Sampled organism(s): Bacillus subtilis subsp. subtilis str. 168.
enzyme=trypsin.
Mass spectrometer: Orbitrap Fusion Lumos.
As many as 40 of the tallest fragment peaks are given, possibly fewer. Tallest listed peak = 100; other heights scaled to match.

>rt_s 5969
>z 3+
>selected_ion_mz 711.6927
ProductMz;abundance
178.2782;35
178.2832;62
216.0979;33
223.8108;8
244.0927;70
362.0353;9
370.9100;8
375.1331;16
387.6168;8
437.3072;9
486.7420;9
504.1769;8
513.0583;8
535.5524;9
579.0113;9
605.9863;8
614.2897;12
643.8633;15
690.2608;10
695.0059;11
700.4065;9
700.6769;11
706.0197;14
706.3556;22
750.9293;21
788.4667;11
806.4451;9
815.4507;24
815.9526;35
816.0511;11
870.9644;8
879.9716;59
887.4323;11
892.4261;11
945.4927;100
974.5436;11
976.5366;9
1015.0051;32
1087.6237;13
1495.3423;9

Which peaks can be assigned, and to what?
945.4927 = y16++, 244.0927 = b2, 879.9716 = y15++, 815.9526 = y14++ iso1, 216.0979 = a2, 815.4507 = y14++, 706.3556 = parent-NH3+++ iso1, 750.9293 = y13++, 375.1331 = b3, 643.8633 = y11++, 706.0197 = parent-NH3+++, 1087.6237 = y9, 788.4667 = y7, 974.5436 = y8, 700.4065 = y12++, 806.4451 = y14-H2O++, 870.9644 = y15-H2O++, 504.1769 = b4

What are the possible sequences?
1. NEMEETIAQIWSEVLGRK: 0.99